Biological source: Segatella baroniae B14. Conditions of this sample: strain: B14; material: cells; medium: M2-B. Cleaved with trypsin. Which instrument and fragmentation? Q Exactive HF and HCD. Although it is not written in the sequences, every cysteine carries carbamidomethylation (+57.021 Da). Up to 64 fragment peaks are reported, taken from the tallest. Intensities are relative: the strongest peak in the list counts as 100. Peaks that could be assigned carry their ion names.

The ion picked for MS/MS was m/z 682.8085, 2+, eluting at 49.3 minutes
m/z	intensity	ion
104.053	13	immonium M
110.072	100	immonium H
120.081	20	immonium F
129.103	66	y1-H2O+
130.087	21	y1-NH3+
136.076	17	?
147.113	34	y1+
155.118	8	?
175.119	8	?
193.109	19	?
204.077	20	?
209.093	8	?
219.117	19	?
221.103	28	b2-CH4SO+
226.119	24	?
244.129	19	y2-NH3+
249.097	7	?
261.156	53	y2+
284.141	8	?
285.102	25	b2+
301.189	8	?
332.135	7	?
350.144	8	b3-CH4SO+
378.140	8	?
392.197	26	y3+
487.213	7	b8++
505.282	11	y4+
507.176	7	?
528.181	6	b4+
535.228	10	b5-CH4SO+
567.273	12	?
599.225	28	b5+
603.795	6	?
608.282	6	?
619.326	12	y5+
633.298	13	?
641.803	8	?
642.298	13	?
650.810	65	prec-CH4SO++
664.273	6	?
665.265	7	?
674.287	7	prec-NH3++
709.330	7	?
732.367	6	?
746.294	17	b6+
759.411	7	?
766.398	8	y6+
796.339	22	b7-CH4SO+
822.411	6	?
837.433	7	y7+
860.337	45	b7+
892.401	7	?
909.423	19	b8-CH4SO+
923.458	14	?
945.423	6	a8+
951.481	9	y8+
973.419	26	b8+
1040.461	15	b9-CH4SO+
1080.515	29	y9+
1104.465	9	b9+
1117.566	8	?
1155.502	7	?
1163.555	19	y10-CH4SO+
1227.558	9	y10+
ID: HM(+15.99)ENAFNLMNK
Confidence: 99%
Other contenders: none found
Modified residues: oxidation on M2
Monoisotopic mass: 1363.6013 Da
Precursor mass error: +0.8 ppm
Intensity explained: 73%
Cleavages seen: 10 of 10
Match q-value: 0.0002
Measured neutral mass: 1363.602 Da